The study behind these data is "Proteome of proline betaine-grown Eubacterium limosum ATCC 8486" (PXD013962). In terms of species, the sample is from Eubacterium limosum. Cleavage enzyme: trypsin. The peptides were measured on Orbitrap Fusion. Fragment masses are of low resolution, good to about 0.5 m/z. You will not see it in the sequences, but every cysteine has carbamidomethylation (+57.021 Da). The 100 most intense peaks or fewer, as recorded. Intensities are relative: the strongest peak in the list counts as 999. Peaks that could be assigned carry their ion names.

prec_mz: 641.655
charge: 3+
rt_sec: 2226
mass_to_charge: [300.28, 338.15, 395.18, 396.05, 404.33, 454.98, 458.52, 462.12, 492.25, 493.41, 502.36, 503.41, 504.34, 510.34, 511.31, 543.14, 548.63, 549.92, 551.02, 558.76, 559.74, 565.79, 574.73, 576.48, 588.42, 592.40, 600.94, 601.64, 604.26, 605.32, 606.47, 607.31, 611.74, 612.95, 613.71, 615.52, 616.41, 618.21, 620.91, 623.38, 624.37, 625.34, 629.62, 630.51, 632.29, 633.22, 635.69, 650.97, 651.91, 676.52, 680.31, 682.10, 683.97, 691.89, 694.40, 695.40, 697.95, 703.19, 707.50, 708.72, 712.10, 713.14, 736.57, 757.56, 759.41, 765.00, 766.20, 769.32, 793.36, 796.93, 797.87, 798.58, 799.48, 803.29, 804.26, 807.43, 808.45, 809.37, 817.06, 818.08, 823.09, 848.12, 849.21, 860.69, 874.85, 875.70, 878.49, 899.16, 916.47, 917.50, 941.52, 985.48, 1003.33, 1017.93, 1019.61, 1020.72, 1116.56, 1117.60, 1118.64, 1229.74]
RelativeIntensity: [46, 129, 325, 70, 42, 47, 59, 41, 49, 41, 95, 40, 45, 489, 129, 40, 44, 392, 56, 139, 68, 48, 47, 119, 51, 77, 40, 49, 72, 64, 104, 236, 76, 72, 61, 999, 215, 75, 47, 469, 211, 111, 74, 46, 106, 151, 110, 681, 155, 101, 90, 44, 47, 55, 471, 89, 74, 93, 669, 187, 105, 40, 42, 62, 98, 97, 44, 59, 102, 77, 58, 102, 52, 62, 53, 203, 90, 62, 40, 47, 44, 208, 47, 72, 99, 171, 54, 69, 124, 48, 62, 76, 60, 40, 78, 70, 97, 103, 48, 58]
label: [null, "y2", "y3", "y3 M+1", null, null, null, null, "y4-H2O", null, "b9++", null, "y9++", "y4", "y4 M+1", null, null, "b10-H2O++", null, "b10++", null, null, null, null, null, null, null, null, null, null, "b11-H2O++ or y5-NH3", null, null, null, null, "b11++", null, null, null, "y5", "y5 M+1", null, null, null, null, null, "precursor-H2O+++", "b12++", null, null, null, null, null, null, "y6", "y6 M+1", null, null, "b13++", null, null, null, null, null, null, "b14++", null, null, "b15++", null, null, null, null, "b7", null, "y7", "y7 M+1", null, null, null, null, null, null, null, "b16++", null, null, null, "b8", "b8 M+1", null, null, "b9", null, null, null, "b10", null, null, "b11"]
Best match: MEIENDAISLIALDGYR
Estimated confidence: 99%
Also possible: nothing close
Mods: none | Theoretical neutral mass: 1921.9455 Da | Intensity explained: 56% | Cleavages seen: 10 of 16 | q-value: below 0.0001 | Measured neutral mass: 1921.943 Da